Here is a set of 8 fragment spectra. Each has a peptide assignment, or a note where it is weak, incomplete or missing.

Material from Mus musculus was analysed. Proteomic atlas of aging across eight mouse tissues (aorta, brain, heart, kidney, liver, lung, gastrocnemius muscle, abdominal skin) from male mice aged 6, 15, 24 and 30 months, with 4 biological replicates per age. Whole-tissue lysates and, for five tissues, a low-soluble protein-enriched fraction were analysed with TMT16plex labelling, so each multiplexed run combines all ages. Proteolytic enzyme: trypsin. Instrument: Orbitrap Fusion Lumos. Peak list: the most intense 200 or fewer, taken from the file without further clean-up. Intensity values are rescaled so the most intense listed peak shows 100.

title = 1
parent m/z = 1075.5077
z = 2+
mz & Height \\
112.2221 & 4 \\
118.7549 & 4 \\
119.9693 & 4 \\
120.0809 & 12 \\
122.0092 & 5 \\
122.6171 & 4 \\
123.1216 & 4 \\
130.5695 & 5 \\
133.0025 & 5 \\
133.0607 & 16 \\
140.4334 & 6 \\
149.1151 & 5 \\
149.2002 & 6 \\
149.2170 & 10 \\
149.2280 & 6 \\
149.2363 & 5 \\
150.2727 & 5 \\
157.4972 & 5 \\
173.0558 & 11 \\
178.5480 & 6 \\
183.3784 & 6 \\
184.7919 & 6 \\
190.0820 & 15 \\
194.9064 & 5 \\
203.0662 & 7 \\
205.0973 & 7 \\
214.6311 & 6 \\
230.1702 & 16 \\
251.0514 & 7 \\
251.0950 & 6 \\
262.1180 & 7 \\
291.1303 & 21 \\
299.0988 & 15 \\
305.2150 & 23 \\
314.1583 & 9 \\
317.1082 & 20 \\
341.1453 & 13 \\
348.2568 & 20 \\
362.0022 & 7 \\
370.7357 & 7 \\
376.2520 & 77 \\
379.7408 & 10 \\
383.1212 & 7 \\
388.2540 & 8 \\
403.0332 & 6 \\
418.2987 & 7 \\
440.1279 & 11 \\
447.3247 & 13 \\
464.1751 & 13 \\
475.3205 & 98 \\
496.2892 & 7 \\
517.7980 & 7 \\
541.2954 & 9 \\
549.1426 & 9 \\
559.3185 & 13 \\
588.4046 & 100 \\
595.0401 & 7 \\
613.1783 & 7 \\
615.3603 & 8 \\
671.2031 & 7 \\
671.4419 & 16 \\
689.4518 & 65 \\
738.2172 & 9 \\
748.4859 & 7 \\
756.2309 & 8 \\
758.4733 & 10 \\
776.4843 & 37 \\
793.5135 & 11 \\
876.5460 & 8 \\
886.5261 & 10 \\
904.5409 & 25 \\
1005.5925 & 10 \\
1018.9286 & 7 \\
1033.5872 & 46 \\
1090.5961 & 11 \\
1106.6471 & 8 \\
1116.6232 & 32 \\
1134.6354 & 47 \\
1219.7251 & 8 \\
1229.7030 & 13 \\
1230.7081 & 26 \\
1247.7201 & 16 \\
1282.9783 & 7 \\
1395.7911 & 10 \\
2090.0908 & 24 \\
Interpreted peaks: 190.0820 = y2 | 291.1303 = y3 | 440.1279 = y4 | 756.2309 = y8 | 376.2520 = b1 | 475.3205 = b2 | 588.4046 = b3 | 689.4518 = b4 | 776.4843 = b5 | 904.5409 = b6 | 1033.5872 = b7 | 1134.6354 = b8 | 1247.7201 = b9 | 173.0558 = y2-17 | 738.2172 = y8-18 | 671.4419 = b4-18 | 758.4733 = b5-18 | 886.5261 = b6-18 | 1116.6232 = b8-18 | 1229.7030 = b9-18 | 348.2568 = a1 | 447.3247 = a2 | 748.4859 = a5 | 876.5460 = a6 | 1005.5925 = a7 | 1219.7251 = a9 | 203.0662 = SD internal | 205.0973 = FG internal | 251.0514 = C[+45.9877]T internal | 262.1180 = FGG internal | 317.1082 = GGSD internal | 120.0809 = F immonium | 305.2150 = intact tag
First choice: [+304.2071]-AVLTSQETLFGGSDC[+45.9877]TGN, 90%

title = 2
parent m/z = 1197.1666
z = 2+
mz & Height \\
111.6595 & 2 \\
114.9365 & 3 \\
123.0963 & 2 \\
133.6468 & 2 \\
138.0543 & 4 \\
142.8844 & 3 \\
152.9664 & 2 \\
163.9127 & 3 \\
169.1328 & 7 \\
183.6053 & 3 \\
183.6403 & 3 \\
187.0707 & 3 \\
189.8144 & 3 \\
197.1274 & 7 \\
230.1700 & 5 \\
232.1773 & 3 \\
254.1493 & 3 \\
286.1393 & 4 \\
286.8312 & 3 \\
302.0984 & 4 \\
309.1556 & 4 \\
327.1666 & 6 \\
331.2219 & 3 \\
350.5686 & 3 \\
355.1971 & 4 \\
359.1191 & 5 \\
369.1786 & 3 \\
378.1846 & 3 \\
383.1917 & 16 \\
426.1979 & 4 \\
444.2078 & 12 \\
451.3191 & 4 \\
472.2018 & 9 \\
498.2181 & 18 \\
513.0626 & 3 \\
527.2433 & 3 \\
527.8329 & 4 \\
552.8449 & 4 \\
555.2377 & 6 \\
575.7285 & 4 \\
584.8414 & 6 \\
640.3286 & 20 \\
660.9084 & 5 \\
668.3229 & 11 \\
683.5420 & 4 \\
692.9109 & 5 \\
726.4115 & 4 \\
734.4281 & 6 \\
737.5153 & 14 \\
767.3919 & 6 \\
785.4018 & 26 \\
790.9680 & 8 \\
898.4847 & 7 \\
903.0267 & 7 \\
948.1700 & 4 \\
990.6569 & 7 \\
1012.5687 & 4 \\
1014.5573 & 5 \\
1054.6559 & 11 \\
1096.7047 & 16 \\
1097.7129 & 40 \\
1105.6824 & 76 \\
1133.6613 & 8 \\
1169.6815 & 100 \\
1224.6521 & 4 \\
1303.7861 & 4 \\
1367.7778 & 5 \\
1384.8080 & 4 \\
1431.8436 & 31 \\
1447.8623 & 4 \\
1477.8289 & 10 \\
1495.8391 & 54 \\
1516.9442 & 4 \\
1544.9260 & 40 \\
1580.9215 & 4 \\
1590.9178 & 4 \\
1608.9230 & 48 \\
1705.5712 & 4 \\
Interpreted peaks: 785.4018 = y8 | 898.4847 = y9 | 1224.6521 = y12 | 737.5153 = b1 | 1054.6559 = b4 | 1169.6815 = b5 | 1367.7778 = b7 | 1495.8391 = b8 | 1608.9230 = b9 | 903.0267 = b11^2 | 767.3919 = y8-18 | 990.6569 = b4-64 | 1105.6824 = b5-64 | 1303.7861 = b7-64 | 1431.8436 = b8-64 | 1477.8289 = b8-18 | 1544.9260 = b9-64 | 1590.9178 = b9-18 | 1580.9215 = a9 | 254.1493 = PVG internal | 286.1393 = GLD internal | 302.0984 = GEN[+0.9840] internal | 309.1556 = PTQ-18 internal | 327.1666 = PTQ internal | 359.1191 = GEN[+0.9840]G internal | 383.1917 = GLDP internal | 498.2181 = PVGEN[+0.9840] internal | 555.2377 = PVGEN[+0.9840]G internal
First choice: [+304.2071]-K[+304.2071]M[+15.9949]GLDPTQLPVGEN[+0.9840]GIV, 80%

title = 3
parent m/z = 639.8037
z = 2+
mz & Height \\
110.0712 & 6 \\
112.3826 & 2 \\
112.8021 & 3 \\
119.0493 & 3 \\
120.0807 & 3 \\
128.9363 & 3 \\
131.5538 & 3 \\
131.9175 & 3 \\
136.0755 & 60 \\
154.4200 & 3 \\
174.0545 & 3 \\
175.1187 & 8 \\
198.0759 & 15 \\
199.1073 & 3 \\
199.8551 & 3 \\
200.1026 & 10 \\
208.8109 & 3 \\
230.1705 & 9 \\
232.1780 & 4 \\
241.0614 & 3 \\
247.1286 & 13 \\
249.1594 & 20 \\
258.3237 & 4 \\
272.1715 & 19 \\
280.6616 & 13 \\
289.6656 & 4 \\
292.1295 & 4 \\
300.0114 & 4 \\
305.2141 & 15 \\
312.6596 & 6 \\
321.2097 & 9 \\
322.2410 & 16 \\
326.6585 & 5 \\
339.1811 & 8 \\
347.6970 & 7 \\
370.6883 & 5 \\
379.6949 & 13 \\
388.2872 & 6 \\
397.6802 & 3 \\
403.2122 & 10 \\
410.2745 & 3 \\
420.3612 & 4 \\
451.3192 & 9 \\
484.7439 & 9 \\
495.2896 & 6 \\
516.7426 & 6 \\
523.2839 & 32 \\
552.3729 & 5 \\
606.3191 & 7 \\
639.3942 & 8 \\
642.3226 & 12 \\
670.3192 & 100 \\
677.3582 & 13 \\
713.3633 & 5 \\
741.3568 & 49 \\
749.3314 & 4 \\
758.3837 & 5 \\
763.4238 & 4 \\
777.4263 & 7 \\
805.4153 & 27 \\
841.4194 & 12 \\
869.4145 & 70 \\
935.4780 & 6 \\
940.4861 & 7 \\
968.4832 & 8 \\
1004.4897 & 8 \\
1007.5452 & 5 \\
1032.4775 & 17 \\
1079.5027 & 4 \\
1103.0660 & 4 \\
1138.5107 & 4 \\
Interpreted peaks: 247.1286 = y2 | 523.2839 = b1 | 670.3192 = b2 | 741.3568 = b3 | 869.4145 = b4 | 1032.4775 = b5 | 606.3191 = b2-64 | 677.3582 = b3-64 | 805.4153 = b4-64 | 968.4832 = b5-64 | 495.2896 = a1 | 642.3226 = a2 | 713.3633 = a3 | 841.4194 = a4 | 1004.4897 = a5 | 200.1026 = AQ internal | 292.1295 = QY internal | 136.0755 = Y immonium | 305.2141 = intact tag
First choice: [+304.2071]-W[+31.9898]M[+15.9949]AQYID, 90%

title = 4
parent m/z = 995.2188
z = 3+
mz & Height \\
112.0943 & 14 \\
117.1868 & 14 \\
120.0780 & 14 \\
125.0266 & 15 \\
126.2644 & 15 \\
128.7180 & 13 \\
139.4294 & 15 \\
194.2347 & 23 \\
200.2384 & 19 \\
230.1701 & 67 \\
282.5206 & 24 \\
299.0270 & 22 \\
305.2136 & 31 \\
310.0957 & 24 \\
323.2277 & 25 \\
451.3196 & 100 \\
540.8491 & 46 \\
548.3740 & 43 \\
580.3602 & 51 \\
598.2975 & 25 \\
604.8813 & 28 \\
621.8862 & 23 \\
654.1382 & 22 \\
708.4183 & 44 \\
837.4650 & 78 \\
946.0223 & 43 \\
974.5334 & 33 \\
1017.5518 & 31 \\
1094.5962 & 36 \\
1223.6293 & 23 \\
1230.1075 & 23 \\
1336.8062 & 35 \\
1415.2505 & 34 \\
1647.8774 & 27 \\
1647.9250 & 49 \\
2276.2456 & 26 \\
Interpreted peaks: 451.3196 = y1 | 580.3602 = y2 | 708.4183 = y3 | 837.4650 = y4 | 1094.5962 = y7 | 1223.6293 = y8 | 540.8491 = b4^2 | 604.8813 = b5^2 | 1336.8062 = b6 | 1647.9250 = b9 | 1017.5518 = b13^2 | 2276.2456 = b15 | 305.2136 = intact tag
First choice: [+304.2071]-TK[+304.2071]LEQQVD[-18.0106]DLEGSLEQEK[+304.2071], 45%; [+304.2071]-TK[+304.2071]LEQQVDD[-18.0106]LEGSLEQEK[+304.2071], 45%
The fragments leave the site open.

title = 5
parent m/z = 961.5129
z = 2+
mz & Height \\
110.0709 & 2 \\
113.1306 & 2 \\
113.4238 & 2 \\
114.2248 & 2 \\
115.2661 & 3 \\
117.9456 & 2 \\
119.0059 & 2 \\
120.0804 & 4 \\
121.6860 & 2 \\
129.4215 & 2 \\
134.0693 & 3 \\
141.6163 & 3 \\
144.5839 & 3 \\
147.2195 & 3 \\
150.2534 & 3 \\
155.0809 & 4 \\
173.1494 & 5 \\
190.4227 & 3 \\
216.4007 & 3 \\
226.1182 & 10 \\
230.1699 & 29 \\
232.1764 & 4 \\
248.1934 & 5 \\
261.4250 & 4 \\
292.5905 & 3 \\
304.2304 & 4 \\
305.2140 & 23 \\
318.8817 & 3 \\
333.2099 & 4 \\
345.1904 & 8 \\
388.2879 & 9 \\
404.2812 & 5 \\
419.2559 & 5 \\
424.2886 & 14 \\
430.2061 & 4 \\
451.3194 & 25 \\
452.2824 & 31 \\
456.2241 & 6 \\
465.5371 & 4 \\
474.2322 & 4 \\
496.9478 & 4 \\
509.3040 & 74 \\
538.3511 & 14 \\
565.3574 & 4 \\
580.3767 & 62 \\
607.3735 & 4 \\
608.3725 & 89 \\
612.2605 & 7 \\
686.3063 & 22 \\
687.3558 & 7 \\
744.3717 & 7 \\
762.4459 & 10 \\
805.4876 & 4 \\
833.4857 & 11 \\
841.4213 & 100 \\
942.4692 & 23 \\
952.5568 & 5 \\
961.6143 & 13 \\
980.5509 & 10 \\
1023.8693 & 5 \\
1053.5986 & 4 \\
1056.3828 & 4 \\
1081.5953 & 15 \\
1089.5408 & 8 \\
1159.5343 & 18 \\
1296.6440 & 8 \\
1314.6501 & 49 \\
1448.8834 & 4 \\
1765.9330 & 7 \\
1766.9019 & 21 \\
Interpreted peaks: 451.3194 = y1 | 538.3511 = y2 | 744.3717 = y4 | 841.4213 = y5 | 942.4692 = y6 | 1089.5408 = y7 | 1314.6501 = y10 | 452.2824 = b1 | 509.3040 = b2 | 608.3725 = b3 | 762.4459 = b5 | 833.4857 = b6 | 980.5509 = b7 | 1081.5953 = b8 | 1296.6440 = y10-18 | 424.2886 = a1 | 580.3767 = a3 | 805.4876 = a6 | 952.5568 = a7 | 1053.5986 = a8 | 155.0809 = PG internal | 226.1182 = PGA internal | 474.2322 = PGAFT internal | 120.0804 = F immonium | 305.2140 = intact tag
First choice: [+304.2071]-FGVPGAFTPGC[+45.9877]SK[+304.2071], 90%

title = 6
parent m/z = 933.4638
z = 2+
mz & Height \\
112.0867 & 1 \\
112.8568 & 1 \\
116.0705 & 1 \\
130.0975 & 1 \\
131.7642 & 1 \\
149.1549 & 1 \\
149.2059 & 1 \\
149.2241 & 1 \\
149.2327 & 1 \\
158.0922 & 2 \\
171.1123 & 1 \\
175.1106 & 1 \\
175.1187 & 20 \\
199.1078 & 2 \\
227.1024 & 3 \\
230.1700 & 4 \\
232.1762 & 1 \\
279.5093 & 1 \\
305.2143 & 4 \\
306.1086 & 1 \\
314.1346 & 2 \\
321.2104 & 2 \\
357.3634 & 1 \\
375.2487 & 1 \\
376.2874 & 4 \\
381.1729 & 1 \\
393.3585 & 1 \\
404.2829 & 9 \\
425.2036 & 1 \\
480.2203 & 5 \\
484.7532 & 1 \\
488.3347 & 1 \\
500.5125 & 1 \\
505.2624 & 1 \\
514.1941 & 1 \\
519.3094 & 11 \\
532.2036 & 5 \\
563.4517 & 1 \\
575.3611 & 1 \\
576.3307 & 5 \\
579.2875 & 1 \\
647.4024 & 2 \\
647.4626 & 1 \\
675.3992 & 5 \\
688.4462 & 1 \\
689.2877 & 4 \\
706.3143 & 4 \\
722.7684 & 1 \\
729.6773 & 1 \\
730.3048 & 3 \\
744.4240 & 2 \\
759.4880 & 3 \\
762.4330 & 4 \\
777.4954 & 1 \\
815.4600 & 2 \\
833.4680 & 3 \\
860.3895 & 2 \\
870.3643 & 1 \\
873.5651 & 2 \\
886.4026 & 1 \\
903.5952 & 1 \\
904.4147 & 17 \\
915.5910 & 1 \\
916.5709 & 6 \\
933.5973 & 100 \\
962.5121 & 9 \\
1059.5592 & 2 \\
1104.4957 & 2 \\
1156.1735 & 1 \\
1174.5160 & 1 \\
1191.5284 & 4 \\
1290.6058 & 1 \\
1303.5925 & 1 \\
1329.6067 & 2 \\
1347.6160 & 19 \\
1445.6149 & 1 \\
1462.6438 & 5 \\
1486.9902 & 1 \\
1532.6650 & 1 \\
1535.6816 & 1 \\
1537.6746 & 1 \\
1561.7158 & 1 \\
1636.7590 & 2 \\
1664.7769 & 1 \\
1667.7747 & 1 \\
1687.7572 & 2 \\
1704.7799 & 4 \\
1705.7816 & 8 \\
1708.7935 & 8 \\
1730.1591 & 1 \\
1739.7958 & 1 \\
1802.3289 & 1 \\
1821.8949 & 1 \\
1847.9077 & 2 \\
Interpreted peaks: 175.1187 = y1 | 480.2203 = y3 | 706.3143 = y5 | 904.4147 = y7 | 1104.4957 = y9 | 1191.5284 = y10 | 1290.6058 = y11 | 1347.6160 = y12 | 1462.6438 = y13 | 404.2829 = b1 | 519.3094 = b2 | 576.3307 = b3 | 675.3992 = b4 | 762.4330 = b5 | 833.4680 = b6 | 962.5121 = b7 | 1059.5592 = b8 | 158.0922 = y1-17 | 689.2877 = y5-17 | 886.4026 = y7-18 | 1329.6067 = y12-18 | 1445.6149 = y13-17 | 744.4240 = b5-18 | 815.4600 = b6-18 | 376.2874 = a1 | 647.4024 = a4 | 171.1123 = PT-28 internal | 199.1078 = PT internal | 227.1024 = EP internal | 306.1086 = SW[+31.9898] internal | 314.1346 = PES internal | 425.2036 = EPTP internal | 532.2036 = PESW[+31.9898] internal | 730.3048 = PTPESW[+31.9898] internal | 112.0867 = R-17 immonium | 305.2143 = intact tag
First choice: [+304.2071]-VDGVSAEPTPESW[+31.9898]R, 90%

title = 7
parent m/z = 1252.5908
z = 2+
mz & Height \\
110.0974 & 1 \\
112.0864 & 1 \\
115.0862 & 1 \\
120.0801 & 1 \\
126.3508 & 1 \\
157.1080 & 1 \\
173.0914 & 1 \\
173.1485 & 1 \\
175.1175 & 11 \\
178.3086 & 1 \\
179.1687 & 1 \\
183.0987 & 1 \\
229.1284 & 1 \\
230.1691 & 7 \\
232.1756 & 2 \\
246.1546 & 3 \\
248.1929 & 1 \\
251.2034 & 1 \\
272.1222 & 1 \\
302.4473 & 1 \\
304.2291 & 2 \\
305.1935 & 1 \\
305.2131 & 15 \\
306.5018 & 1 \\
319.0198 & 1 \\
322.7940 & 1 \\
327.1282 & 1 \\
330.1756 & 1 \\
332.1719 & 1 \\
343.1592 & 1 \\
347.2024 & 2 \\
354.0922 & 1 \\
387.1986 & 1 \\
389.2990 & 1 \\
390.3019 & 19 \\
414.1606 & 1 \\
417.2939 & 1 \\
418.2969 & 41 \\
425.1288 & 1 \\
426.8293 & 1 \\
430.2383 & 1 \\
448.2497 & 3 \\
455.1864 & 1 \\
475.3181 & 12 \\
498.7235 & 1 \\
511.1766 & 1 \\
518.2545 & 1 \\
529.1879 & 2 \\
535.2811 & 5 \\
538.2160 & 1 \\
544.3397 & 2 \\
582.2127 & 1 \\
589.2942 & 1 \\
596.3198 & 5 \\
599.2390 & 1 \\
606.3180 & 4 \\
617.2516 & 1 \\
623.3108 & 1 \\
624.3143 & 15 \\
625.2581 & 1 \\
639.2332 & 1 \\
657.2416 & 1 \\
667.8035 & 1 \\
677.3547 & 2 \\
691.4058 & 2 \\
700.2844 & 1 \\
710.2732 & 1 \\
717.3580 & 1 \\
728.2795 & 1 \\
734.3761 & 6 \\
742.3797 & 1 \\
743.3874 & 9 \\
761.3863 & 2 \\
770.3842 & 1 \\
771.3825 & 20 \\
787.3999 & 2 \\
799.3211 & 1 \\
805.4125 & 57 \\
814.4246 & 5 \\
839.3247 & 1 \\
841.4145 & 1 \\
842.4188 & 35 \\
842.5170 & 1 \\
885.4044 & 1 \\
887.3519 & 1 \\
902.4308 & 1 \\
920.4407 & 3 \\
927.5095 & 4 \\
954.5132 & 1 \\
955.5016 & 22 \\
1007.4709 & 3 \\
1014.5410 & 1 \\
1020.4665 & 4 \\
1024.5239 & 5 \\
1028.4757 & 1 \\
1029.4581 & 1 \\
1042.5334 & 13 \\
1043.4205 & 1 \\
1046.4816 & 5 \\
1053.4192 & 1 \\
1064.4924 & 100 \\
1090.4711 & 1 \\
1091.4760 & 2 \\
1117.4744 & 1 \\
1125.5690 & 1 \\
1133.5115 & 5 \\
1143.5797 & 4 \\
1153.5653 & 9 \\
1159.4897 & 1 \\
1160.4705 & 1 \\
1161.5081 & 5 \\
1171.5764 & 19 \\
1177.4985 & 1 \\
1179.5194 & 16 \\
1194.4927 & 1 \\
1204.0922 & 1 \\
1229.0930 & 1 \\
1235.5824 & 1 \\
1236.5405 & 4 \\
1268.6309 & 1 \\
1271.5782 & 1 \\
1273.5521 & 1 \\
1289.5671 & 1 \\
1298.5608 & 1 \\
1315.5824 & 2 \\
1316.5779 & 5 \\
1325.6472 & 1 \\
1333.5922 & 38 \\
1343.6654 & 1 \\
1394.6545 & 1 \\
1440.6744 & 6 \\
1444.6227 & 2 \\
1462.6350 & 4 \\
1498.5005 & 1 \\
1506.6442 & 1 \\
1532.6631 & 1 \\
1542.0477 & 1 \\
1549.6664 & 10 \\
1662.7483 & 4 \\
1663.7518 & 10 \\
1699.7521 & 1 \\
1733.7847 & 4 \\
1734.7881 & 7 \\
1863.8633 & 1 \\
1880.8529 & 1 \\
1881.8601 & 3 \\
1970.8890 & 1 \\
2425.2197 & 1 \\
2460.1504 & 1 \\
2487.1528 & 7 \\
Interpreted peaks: 175.1175 = y1 | 246.1546 = y2 | 347.2024 = y3 | 448.2497 = y4 | 535.2811 = y5 | 606.3180 = y6 | 677.3547 = y7 | 734.3761 = y8 | 805.4125 = y9 | 920.4407 = y10 | 1007.4709 = y11 | 1064.4924 = y12 | 1179.5194 = y13 | 1236.5405 = y14 | 1333.5922 = y15 | 1462.6350 = y16 | 1549.6664 = y17 | 1662.7483 = y18 | 1733.7847 = y19 | 1880.8529 = y20 | 418.2969 = b1 | 475.3181 = b2 | 624.3143 = b3 | 771.3825 = b4 | 842.4188 = b5 | 955.5016 = b6 | 1042.5334 = b7 | 1171.5764 = b8 | 1268.6309 = b9 | 1325.6472 = b10 | 1440.6744 = b11 | 1699.7521 = b14 | 157.1080 = y1-18 | 229.1284 = y2-17 | 330.1756 = y3-17 | 430.2383 = y4-18 | 518.2545 = y5-17 | 589.2942 = y6-17 | 787.3999 = y9-18 | 902.4308 = y10-18 | 1046.4816 = y12-18 | 1161.5081 = y13-18 | 1315.5824 = y15-18 | 1444.6227 = y16-18 | 1024.5239 = b7-18 | 1153.5653 = b8-18 | 390.3019 = a1 | 596.3198 = a3 | 743.3874 = a4 | 814.4246 = a5 | 927.5095 = a6 | 1014.5410 = a7 | 1143.5797 = a8 | 173.0914 = TA internal | 327.1282 = PGN[+0.9840]G internal | 354.0922 = GC[+45.9877]F internal | 414.1606 = PGN[+0.9840]GS internal | 425.1288 = GC[+45.9877]FA internal | 529.1879 = PGN[+0.9840]GSD internal | 112.0864 = R-17 immonium | 120.0801 = F immonium | 305.2131 = intact tag | 1734.7881 = y19 13C
First choice: [+304.2071]-IGC[+45.9877]FALSEPGN[+0.9840]GSDAGAASTTAR, 90%

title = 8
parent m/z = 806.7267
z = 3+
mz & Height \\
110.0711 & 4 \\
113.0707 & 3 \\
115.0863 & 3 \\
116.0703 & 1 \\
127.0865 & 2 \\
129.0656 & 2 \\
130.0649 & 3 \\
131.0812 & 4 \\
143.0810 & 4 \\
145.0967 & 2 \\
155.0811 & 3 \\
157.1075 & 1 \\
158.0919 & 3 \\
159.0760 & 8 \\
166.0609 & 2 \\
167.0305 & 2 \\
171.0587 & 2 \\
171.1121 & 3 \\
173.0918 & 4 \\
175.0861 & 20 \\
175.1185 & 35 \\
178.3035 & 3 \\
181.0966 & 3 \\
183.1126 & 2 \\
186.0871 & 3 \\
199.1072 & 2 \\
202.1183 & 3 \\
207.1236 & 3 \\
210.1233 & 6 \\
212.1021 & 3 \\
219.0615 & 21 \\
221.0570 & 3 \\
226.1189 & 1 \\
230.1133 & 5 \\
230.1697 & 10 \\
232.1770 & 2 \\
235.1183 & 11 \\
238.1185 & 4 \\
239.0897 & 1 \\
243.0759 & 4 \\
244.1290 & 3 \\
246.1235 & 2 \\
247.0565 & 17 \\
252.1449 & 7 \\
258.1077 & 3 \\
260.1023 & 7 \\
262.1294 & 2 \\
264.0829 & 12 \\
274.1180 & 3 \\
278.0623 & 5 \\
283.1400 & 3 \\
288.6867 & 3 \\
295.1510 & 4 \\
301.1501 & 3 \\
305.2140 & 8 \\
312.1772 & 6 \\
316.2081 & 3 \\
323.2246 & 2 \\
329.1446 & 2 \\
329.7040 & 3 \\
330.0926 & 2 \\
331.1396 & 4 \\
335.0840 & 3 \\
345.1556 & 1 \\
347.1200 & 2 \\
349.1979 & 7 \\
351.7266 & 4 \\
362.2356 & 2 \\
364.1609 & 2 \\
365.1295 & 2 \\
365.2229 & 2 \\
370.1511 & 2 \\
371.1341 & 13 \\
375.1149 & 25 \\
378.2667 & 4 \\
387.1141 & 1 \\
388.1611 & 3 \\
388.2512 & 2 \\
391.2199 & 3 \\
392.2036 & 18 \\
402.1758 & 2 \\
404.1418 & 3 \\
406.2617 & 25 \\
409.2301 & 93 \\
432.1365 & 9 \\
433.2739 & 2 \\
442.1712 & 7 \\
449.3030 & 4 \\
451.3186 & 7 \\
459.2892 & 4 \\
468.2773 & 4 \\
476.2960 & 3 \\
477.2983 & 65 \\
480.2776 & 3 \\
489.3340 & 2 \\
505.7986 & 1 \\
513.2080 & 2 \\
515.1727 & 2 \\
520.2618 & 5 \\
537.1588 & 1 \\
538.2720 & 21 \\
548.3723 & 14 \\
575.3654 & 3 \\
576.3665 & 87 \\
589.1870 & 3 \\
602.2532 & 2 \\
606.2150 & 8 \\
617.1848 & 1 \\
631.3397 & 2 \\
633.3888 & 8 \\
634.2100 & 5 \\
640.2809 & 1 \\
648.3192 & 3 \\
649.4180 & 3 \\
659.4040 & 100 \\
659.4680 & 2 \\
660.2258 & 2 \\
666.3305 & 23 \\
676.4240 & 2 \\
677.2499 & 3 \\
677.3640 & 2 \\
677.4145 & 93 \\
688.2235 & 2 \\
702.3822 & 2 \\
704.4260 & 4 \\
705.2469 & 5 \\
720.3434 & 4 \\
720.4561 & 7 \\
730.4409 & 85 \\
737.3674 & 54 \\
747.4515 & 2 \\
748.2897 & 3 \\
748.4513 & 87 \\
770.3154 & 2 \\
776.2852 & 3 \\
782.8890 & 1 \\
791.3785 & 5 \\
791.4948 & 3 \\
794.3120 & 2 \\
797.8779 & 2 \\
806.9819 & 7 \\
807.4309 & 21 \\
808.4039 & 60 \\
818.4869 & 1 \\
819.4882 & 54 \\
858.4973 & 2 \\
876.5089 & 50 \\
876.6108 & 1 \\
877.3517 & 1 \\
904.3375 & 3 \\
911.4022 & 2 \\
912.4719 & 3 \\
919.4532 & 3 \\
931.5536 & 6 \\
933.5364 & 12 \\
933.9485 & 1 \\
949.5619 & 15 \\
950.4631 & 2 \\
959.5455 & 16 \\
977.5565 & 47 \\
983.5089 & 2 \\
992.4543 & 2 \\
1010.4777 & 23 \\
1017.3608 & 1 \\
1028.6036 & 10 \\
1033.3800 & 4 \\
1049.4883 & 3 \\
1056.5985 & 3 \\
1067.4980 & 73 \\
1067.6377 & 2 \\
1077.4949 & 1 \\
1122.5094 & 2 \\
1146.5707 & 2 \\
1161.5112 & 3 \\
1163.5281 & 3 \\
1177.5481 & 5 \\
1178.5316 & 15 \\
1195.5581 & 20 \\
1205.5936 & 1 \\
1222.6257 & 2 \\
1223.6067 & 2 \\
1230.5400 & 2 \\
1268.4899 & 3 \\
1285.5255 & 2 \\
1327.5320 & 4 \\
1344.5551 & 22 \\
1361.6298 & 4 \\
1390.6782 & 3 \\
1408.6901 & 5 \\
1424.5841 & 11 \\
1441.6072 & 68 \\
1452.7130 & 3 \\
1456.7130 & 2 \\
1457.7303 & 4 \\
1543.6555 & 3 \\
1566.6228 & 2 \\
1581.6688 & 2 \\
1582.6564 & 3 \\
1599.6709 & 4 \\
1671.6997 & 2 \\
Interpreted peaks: 175.1185 = y1 | 312.1772 = y2 | 409.2301 = y3 | 538.2720 = y4 | 666.3305 = y5 | 737.3674 = y6 | 808.4039 = y7 | 1010.4777 = y8 | 1067.4980 = y9 | 1195.5581 = y10 | 1344.5551 = y11 | 1441.6072 = y12 | 1599.6709 = y14 | 406.2617 = b1 | 477.2983 = b2 | 576.3665 = b3 | 677.4145 = b4 | 748.4513 = b5 | 819.4882 = b6 | 876.5089 = b7 | 977.5565 = b8 | 1223.6067 = b10 | 1408.6901 = b12 | 157.1075 = y1-18 | 158.0919 = y1-17 | 295.1510 = y2-17 | 391.2199 = y3-18 | 392.2036 = y3-17 | 520.2618 = y4-18 | 648.3192 = y5-18 | 720.3434 = y6-17 | 791.3785 = y7-17 | 1049.4883 = y9-18 | 1177.5481 = y10-18 | 1178.5316 = y10-17 | 1327.5320 = y11-17 | 1424.5841 = y12-17 | 1581.6688 = y14-18 | 1582.6564 = y14-17 | 459.2892 = b2-18 | 659.4040 = b4-18 | 730.4409 = b5-18 | 858.4973 = b7-18 | 959.5455 = b8-18 | 1056.5985 = b9-18 | 1205.5936 = b10-18 | 1390.6782 = b12-18 | 378.2667 = a1 | 449.3030 = a2 | 548.3723 = a3 | 649.4180 = a4 | 720.4561 = a5 | 791.4948 = a6 | 949.5619 = a8 | 115.0863 = AA-28 internal | 129.0656 = AG internal | 131.0812 = GT-28 internal | 143.0810 = AA internal | 145.0967 = TA-28 internal | 155.0811 = TA-18 internal | 159.0760 = GT internal | 171.1121 = AV internal | 173.0918 = TA internal | 181.0966 = TP-18 internal | 186.0871 = QG internal | 199.1072 = TP internal | 207.1236 = PH-28 internal | 212.1021 = AGT-18 internal | 219.0615 = PC[+45.9877]-28 internal | 226.1189 = TAA-18 internal | 230.1133 = AGT internal | 235.1183 = PH internal | 244.1290 = TAA internal | 246.1235 = W[+15.9949]A-28 internal | 247.0565 = PC[+45.9877] internal | 258.1077 = QE internal | 260.1023 = GW[+15.9949] internal | 274.1180 = W[+15.9949]A internal | 278.0623 = C[+45.9877]Q internal | 301.1501 = TAAG internal | 329.1446 = AQE internal | 331.1396 = GW[+15.9949]A internal | 335.0840 = C[+45.9877]QG internal | 345.1556 = W[+15.9949]AA internal | 364.1609 = EPH internal | 375.1149 = PC[+45.9877]Q internal | 388.1611 = QGW[+15.9949] internal | 402.1758 = GW[+15.9949]AA internal | 432.1365 = PC[+45.9877]QG internal | 537.1588 = C[+45.9877]QGW[+15.9949] internal | 634.2100 = PC[+45.9877]QGW[+15.9949] internal | 705.2469 = PC[+45.9877]QGW[+15.9949]A internal | 110.0711 = H immonium | 305.2140 = intact tag
First choice: [+304.2071]-TAVTAAGTPC[+45.9877]QGW[+15.9949]AAQEPHR, 40%